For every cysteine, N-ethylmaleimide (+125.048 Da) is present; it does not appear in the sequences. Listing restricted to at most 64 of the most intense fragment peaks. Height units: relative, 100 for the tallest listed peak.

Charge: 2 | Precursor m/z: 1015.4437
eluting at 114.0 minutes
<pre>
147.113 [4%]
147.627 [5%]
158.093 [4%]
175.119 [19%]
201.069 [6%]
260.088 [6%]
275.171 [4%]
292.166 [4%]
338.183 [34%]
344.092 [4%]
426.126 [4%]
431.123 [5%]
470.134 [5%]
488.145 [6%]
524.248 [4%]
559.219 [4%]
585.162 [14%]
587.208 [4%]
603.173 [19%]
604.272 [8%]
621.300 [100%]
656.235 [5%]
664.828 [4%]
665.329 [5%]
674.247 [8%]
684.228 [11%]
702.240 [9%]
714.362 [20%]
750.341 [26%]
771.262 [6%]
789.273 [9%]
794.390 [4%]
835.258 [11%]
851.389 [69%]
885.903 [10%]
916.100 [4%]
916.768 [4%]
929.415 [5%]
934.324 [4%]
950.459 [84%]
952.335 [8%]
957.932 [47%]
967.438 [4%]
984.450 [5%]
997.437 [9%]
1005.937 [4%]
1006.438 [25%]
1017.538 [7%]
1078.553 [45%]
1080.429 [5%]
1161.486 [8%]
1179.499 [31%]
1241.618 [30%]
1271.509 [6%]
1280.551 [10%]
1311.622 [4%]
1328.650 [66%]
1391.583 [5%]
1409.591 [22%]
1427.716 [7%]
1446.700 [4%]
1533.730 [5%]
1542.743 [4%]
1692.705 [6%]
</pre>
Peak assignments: {"158.093": "y1-NH3", "175.119": "y1", "260.088": "b3", "292.166": "int(YK)", "338.183": "y2", "344.092": "int(CD)", "431.123": "int(SCD)", "470.134": "b4-H2O", "488.145": "b4", "524.248": "y4", "585.162": "b5-H2O", "603.173": "b5", "604.272": "y5-NH3", "621.300": "y5", "664.828": "y11^2", "665.329": "y11^2 isotope", "674.247": "a6", "684.228": "b6-H2O", "702.240": "b6", "714.362": "y12^2", "750.341": "y6", "771.262": "b7-H2O", "789.273": "b7", "851.389": "y7", "885.903": "y14^2", "929.415": "y15^2", "934.324": "b8-H2O", "950.459": "y8", "952.335": "b8", "957.932": "y16^2", "1006.438": "precursor-H2O^2", "1078.553": "y9", "1080.429": "b9", "1161.486": "b10-H2O", "1179.499": "b10", "1241.618": "y10", "1280.551": "b11", "1311.622": "y11-NH3", "1328.650": "y11", "1391.583": "b12-H2O", "1409.591": "b12", "1427.716": "y12", "1542.743": "y13", "1692.705": "b15"}
Assignment: DGSCDVSYKVTEPGEYR (prob. 0.99)
Modified residues: only the fixed ones; Formula: C86H128N22O33S; Precursor error: -0.3 ppm; Intensity explained: 89%; Neutral mass: 2028.873 Da; Residues the ladder does not order: G14-E15

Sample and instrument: Species of origin: Drosophila melanogaster. Conditions of this sample: strain: S2R+; material: cells; genotype: control knockdown (lacZ dsRNA). Digestion: trypsin. MS2 spectra: HCD, acquired on Q Exactive Plus.